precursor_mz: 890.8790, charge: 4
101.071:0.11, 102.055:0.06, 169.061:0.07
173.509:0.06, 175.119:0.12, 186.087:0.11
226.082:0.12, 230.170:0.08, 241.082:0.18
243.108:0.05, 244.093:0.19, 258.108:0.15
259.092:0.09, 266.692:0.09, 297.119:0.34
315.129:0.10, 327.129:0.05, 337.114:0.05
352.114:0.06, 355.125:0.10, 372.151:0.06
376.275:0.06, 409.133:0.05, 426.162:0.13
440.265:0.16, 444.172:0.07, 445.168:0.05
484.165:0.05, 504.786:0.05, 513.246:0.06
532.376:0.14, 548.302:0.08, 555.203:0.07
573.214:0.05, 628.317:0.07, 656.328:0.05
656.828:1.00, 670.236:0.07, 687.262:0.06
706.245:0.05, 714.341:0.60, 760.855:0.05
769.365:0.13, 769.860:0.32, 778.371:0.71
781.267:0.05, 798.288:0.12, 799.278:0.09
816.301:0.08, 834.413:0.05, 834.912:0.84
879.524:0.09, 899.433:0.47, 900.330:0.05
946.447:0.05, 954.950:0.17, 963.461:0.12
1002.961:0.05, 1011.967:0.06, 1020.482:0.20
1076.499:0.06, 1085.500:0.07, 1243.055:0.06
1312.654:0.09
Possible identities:
1. EGQEENETC[Carbamidomethyl]SGGNENQELQDGC[Carbamidomethyl]SEAFEK[TMT6plex]R, probability 99%
Mods: carbamidomethylation on C9, carbamidomethylation on C22 and a TMT 6/10/11-plex tag on K28; Formula: C137[13C]4H219N42[15N]O61S2; Share of listed intensity explained: 88%; Cleavages seen: 18 of 28; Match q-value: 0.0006; Precursor neutral mass: 3559.487 Da; Order taken from the database: E1-Q3, T8-E14, A25-E27
Fragment matches:
y1: 175.119
y2: 532.376
y2++: 266.692
y5: 879.524
y5++: 440.265
y6++: 504.786
y7++: 548.302
y8++: 628.317
y9: 1312.654
y9++: 656.828
y10++: 714.341
y11++: 778.371
y12++: 834.912
y13++: 899.433
y14++: 963.461
y15++: 1020.482
b3: 315.129
b4: 444.172
b5: 573.214
b6: 687.262
b7: 816.301
y11-H2O++: 769.365
y11-NH3++: 769.860
y14-NH3++: 954.950
y15-NH3++: 1011.967
y16-NH3++: 1076.499
b2-H2O: 169.061
b3-H2O: 297.119
b4-H2O: 426.162
b5-H2O: 555.203
b6-NH3: 670.236
b7-H2O: 798.288
b7-NH3: 799.278
a1: 102.055
int. GQ: 186.087
int. EN-H2O: 226.082
int. EE-H2O: 241.082
int. NQ: 243.108
int. EN: 244.093
int. QE: 258.108
int. EE: 259.092
int. ENQ: 372.151
imm Q: 101.071
tag ion: 230.170

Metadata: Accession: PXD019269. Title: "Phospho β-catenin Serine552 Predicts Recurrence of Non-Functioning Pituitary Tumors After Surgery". Source species: Homo sapiens. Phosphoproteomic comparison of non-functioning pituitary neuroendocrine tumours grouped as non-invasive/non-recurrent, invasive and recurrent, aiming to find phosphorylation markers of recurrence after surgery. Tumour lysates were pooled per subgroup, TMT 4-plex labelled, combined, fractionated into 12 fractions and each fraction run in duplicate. The sample: material: pituitary tumour tissue; clinical group: non-functioning pituitary tumour; extract: TiO2 phosphopeptide enrichment; tmt channels: non-invasive/non-recurrent (126), invasive (127, 129), recurrent (130); fraction: bRPLC fraction 12. Peptides were generated by digestion with trypsin. Instrument: LTQ Orbitrap; fragmentation: HCD.